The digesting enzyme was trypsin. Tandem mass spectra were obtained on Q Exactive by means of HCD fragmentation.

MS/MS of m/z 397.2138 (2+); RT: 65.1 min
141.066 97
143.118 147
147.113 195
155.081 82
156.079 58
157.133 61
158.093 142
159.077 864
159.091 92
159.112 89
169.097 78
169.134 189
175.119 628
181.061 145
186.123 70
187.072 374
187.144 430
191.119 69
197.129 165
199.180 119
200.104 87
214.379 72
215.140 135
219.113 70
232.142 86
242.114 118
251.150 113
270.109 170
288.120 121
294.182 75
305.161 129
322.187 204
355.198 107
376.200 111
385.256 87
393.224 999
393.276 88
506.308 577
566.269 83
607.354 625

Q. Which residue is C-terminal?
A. Arginine (R).

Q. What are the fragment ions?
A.
m/z 175.119: y1 +R
m/z 322.187: y2 +F
m/z 393.224: y3 +A
m/z 506.308: y4 +L
m/z 607.354: y5 +T
m/z 187.072: b2 +DA
m/z 288.120: b3 +T
m/z 158.093: y1-17
m/z 305.161: y2-17
m/z 376.200: y3-17
m/z 270.109: b3-18
m/z 159.077: a2
m/z 187.144: internal TL-28
m/z 191.119: internal AF-28
m/z 197.129: internal TL-18
m/z 215.140: internal TL
m/z 219.113: internal AF

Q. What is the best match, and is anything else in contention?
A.
1. DATLAFR	secure

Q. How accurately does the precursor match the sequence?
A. Against the calculated m/z of 397.2138, the error is +0.1 ppm.

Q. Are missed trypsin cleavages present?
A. None were missed.

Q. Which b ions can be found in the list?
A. b2 and b3.